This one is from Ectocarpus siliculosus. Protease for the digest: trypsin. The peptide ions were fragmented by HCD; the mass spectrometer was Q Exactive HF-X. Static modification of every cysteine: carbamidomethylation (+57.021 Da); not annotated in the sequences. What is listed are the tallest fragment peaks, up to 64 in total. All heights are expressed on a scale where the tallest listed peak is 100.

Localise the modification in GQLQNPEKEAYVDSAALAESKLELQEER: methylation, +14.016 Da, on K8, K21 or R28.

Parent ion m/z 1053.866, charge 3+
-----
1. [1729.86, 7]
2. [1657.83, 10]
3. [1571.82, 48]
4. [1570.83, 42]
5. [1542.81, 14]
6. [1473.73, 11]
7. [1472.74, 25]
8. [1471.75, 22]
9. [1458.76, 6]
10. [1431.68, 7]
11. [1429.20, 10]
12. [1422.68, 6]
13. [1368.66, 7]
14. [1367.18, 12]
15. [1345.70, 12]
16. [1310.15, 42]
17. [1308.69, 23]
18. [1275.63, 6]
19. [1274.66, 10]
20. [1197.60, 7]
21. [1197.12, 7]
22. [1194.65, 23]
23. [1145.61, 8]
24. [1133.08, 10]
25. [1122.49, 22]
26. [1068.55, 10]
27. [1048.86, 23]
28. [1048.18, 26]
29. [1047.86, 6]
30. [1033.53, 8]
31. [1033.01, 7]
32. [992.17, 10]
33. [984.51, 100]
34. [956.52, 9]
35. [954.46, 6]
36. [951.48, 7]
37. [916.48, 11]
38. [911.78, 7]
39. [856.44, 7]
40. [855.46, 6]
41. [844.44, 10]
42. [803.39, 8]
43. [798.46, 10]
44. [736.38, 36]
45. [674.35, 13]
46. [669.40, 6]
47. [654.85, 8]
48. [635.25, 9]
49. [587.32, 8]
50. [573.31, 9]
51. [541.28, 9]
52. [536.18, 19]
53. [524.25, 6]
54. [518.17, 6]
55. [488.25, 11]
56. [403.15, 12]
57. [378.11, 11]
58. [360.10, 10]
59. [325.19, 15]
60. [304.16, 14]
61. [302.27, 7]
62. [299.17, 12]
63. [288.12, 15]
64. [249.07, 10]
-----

Fits K21, not R28: y2 at 304.16, y5 at 674.35 and y7 at 916.48. Supporting ion data: y15++ at 844.44, y19++ at 1068.55 and y11 at 1345.70. Fit: K21, not K8. The peptide is GQLQNPEKEAYVDSAALAESK(+14.02)LELQEER; the site is K21.

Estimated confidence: confident, 99%
Interpreted peaks:
mz,ion
288.12,int. AES
299.17,b3
304.16,y2
524.25,b5-NH3
541.28,b5
573.31,y9++
674.35,y5
803.39,y6
844.44,y15++
916.48,y7
951.48,y17++
992.17,y26+++
1033.01,y18++
1047.86,precursor-H2O+++
1048.18,precursor-NH3+++
1068.55,y19++
1133.08,y20++
1145.61,y9
1197.12,y21++
1274.66,y10
1310.15,y23++
1345.70,y11
1367.18,y24++
1422.68,y25-NH3++
1458.76,y12